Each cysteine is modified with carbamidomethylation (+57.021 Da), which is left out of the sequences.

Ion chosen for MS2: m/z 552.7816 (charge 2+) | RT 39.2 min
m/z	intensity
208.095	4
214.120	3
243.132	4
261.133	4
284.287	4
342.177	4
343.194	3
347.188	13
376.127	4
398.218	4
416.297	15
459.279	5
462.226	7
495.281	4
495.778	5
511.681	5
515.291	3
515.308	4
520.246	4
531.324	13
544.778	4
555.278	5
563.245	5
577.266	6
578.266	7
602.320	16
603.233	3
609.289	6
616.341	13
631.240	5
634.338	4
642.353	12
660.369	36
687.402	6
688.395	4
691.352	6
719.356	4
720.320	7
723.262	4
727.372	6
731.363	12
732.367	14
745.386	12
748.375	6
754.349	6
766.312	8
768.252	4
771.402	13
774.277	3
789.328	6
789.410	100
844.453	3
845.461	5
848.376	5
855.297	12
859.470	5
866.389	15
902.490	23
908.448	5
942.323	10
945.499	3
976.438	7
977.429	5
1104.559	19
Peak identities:
y3 +IKR	416.297
y4 +D	531.324
y5 +E	660.369
y6 +E	789.410
y7 +I	902.490
y5-H2O	642.353
y6-H2O	771.402
ID: DSIEEDIKR
Estimated probability: 0.99
Modified residues: none
Molecular formula: C45H77N13O19
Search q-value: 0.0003
From protein: Cell division cycle protein 48 (cdc48, Q9P3A7)
Protein positions: 720-728
Apparently also in the isolation window: ASTLESGVPSR, charge 2, m/z 552.29; its peaks: y5 515.291, y6 602.320, y7 731.363, y8 844.453, y9 945.499

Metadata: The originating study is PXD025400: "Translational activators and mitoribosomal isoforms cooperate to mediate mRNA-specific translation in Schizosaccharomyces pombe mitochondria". The sample analysed here came from Schizosaccharomyces pombe 927. Sample conditions: material: mitochondria; extract: anti-cMyc immunoprecipitate. Protein digestion was performed with trypsin. Instrument for these spectra: timsTOF Pro.